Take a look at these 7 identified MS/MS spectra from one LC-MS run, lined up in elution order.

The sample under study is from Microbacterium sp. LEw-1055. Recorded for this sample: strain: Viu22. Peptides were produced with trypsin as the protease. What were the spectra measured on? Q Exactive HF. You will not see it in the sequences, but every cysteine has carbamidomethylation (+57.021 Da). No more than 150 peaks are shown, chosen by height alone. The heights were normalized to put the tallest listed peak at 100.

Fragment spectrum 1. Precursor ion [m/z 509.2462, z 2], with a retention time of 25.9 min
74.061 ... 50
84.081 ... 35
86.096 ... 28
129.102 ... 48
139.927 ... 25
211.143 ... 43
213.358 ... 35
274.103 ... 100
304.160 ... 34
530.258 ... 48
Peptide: TGDLTPEER
Reliability: probable
Also possible: nothing close
Assigned peaks: 74.061 (a1), 86.096 (immonium L/I), 274.103 (b3), 304.160 (y2), 530.258 (y4)

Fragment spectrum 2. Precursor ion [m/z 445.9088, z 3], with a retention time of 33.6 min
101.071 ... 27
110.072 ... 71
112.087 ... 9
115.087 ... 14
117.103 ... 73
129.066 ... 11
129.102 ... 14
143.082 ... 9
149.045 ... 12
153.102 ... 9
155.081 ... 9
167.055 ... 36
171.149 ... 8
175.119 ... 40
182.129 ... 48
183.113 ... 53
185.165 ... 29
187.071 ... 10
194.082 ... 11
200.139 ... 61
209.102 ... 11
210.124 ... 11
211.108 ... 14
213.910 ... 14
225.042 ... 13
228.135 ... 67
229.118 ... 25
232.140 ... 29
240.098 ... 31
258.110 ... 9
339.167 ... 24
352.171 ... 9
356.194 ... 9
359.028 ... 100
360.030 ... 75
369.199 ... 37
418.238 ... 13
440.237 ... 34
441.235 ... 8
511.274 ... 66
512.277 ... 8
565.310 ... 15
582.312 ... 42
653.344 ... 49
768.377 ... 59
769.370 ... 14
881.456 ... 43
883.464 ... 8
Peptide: VQQVLDAAAAHGR
Reliability: confident
Also possible: nothing close
Assigned peaks: 101.071 (immonium Q), 110.072 (immonium H), 112.087 (immonium R-NH3), 115.087 (int(AA-CO)), 143.082 (int(AA)), 175.119 (y1), 187.071 (int(DA)), 200.139 (a2), 209.102 (int(AH)), 210.124 (b2-H2O), 211.108 (b2-NH3), 228.135 (b2), 229.118 (int(LD)), 232.140 (y2), 258.110 (int(DAA)), 339.167 (b3-NH3), 352.171 (y3-NH3), 356.194 (b3), 369.199 (y3), 440.237 (y4), 511.274 (y5), 512.277 (y5 iso1), 582.312 (y6), 653.344 (y7), 768.377 (y8), 881.456 (y9)

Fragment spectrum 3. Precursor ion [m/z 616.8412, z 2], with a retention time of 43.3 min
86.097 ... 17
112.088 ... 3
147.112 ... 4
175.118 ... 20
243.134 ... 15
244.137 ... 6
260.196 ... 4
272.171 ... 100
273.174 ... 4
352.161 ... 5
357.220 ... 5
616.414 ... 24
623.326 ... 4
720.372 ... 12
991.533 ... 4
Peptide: AAVPASIHVDPR
Reliability: probable
Also possible: nothing close
Assigned peaks: 86.097 (immonium L/I), 112.088 (immonium R-NH3), 175.118 (y1), 272.171 (y2), 273.174 (y2 iso1), 352.161 (int(HVD)), 623.326 (y5), 991.533 (y9)

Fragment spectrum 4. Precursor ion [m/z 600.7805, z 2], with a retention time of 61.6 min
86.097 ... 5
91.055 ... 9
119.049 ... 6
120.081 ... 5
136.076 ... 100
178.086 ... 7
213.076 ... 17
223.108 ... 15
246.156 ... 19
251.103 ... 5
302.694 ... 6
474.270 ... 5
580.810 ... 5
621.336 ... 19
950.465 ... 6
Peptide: YSDDVFVEAR
Reliability: probable
Also possible: nothing close
Assigned peaks: 120.081 (immonium F), 136.076 (immonium Y), 223.108 (a2), 246.156 (y2), 251.103 (b2), 474.270 (y4), 621.336 (y5), 950.465 (y8)

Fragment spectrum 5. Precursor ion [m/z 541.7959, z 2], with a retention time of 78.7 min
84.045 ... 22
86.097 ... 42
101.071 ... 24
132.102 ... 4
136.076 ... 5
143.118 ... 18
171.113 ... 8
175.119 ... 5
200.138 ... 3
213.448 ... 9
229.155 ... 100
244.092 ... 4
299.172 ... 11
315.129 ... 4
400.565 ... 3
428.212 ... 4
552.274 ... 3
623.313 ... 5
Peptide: GLQAENIQPL
Reliability: probable
Also possible: nothing close
Assigned peaks: 84.045 (immonium E-H2O), 86.097 (immonium L/I), 101.071 (immonium Q), 132.102 (y1), 143.118 (a2), 171.113 (b2), 229.155 (y2), 244.092 (int(EN)), 299.172 (b3), 315.129 (int(AEN)), 428.212 (int(AENI))

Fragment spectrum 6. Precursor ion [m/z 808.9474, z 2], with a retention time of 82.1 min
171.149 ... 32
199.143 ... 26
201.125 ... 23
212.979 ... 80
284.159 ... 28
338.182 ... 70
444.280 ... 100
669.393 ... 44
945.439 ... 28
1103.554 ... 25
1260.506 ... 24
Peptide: LSLTVYEAAPQPLSK
Reliability: probable
Also possible: nothing close
Assigned peaks: 201.125 (b2), 444.280 (y4), 669.393 (y6), 1103.554 (y10)

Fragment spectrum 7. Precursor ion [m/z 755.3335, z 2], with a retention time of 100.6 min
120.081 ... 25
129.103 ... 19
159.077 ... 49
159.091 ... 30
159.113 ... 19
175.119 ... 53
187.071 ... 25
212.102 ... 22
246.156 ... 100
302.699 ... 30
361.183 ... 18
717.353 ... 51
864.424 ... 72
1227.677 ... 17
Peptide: DATDGWFGAIDDAR
Reliability: probable
Also possible: nothing close
Assigned peaks: 120.081 (immonium F), 159.077 (a2), 159.091 (immonium W), 175.119 (y1), 187.071 (b2), 246.156 (y2), 361.183 (y3), 717.353 (y7), 864.424 (y8)